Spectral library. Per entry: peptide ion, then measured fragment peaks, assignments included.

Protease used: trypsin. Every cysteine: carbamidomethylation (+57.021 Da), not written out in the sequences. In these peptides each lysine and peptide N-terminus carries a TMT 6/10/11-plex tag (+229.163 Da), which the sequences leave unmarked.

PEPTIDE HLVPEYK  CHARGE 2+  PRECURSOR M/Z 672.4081
123.073;587
154.060;640
155.125;571
157.131;907
158.092;939
158.132;688
167.087;576
173.146;683
173.152;630
174.150;897
175.119;790
175.155;2642
176.155;982
180.077;688
182.076;720
188.156;1217
199.105;619
203.186;582
211.102;705
212.078;657
230.169;2486 [cleaved tag]
287.206;619
352.188;705
367.229;1591 [b1]
376.275;1078 [y1]
433.294;715
446.736;742
452.312;1051 [a2]
480.310;4051 [b2]
515.788;576
540.342;1099
549.793;592
551.381;1270 [a3]
579.381;9653 [b3]
590.295;758
622.362;619
626.853;843
629.335;1228
631.276;651
639.879;3523
642.327;609
645.854;1084
651.362;592 [y3-NH3]
651.890;688
652.405;667
661.450;699
662.851;672
663.866;715
664.399;912
664.891;688
706.383;881
739.431;720
765.431;9999 [y4]
805.481;854 [b5]
864.501;3773 [y5]
865.482;886
883.507;688
896.444;587
977.579;1484 [y6]
978.596;603
1033.430;667
1114.646;657
1185.677;1099
1189.704;1121
Conf.: fairly high, 85%

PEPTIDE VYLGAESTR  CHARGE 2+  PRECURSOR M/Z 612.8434
112.086;698 [immonium R-NH3]
113.069;454
115.085;581
116.069;1409
136.074;2706 [immonium Y]
143.079;406
144.076;619
157.107;320 [y1-H2O]
158.091;4308 [y1-NH3]
161.091;1072 [int. ST-CO]
171.075;775 [int. ST-H2O]
171.111;625 [int. LG]
172.112;579
173.091;456 [int. AE-CO]
173.148;1009
175.118;9681 [y1]
176.158;675
181.059;429
186.151;1231
188.158;1831
189.086;1331 [int. ST]
199.106;365
201.088;391 [int. AE]
229.185;339
230.170;9999 [cleaved tag]
241.130;723
242.148;323 [int. LGA]
249.158;384
259.139;899 [y2-NH3]
301.242;1545 [a1]
329.237;1605 [b1]
346.172;580 [y3-NH3]
363.197;1181 [y3]
377.235;332
476.307;503
492.300;1357 [b2]
580.318;3693
590.828;602
597.834;316
603.837;1106 [parent-H2O 2+]
605.383;1470 [b3]
620.298;1599 [y6]
662.405;1773 [b4]
684.330;455
705.444;509 [a5]
733.381;1486 [y7]
733.442;1708 [b5]
831.440;316
834.492;715 [a6]
862.484;2347 [b6]
879.427;324
896.446;2998 [y8]
931.499;335 [b7-H2O]
949.517;1051 [b7]
995.511;1120
1001.505;332
1002.500;393
1003.507;474
1050.549;783
1052.531;320
1066.546;1291
1067.546;2668
1068.552;2832
1070.559;3083
Conf.: high, 99%

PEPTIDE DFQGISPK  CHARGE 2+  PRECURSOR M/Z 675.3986
120.079;288 [immonium F]
155.124;170
156.122;332
157.097;173
157.130;170
158.131;303
159.131;145
165.101;210
173.148;831
175.155;529
186.087;258
186.152;812
188.159;1028
219.149;174
221.159;123
229.168;362
230.169;9999 [cleaved tag]
230.188;352
235.107;116
247.195;374
248.180;394
272.210;103
273.212;1335
276.134;356
299.173;146 [int. QGI]
316.205;193
317.203;125 [a1]
318.211;189
319.210;199
330.270;176
333.157;113 [int. FQG]
345.197;1719 [b1]
376.275;395 [y1]
464.269;415 [a2]
473.327;2098 [y2]
492.265;702 [b2]
560.359;1877 [y3]
592.327;372 [a3]
620.323;1136 [b3]
649.349;126 [a4]
660.392;256
666.390;502 [parent-H2O 2+]
666.885;641 [parent-NH3 2+]
673.444;387 [y4]
677.345;786 [b4]
730.464;1257 [y5]
762.433;660 [a5]
790.427;1279 [b5]
833.469;116
841.497;211 [y6-NH3]
849.463;200 [a6]
858.522;614 [y6]
859.447;184 [b6-H2O]
877.460;1306 [b6]
992.529;228
1005.593;633 [y7]
1120.621;396
1175.638;169
1177.646;151
1191.656;436
1192.659;1057
1193.659;1223
1194.664;1230
1195.667;1372
Conf.: high, 99%